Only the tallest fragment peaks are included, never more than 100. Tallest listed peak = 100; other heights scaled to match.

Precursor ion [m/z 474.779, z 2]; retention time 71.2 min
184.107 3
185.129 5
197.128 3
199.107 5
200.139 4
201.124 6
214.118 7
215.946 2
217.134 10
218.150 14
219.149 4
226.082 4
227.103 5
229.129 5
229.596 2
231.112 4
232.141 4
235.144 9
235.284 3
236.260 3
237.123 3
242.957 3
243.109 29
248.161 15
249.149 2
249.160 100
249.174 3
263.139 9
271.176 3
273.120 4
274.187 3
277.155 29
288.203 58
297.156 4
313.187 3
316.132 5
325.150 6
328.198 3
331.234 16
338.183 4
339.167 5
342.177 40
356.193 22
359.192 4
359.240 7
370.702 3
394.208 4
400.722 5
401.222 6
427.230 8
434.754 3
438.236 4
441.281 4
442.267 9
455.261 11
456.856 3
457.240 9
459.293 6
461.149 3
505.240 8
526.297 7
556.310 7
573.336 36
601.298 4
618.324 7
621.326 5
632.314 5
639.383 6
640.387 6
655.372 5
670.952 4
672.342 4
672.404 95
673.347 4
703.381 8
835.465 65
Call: IYVNQLAK, secure
Chemical formula: C44H73N11O12; Calculated mass: 947.5440 Da; Bonds covered: 6 of 7; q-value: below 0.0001; Protein: DHH family protein (CT1181, Q8KD73); Residues the ladder does not order: A7-K8
Labelled peaks: int(LA) = 185.13, y2-18 = 200.14, y2-17 = 201.12, int(VN) = 214.12, y2 = 218.15, int(YV-28) = 235.14, int(NQ) = 243.11, a2 = 249.16, int(YV) = 263.14, b2 = 277.16, int(QLA) = 313.19, y3 = 331.23, int(VNQ) = 342.18, int(NQL) = 356.19, int(NQLA) = 427.23, y4-18 = 441.28, y4-17 = 442.27, int(VNQL) = 455.26, y4 = 459.29, int(YVNQ) = 505.24, y5-17 = 556.31, y5 = 573.34, b5-17 = 601.30, b5 = 618.32, y6-17 = 655.37, y6 = 672.40, y7 = 835.47

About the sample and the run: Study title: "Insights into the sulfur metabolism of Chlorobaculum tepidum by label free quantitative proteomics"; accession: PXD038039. The sample comes from Chlorobaculum tepidum TLS. Protease: trypsin. Fragmented by HCD.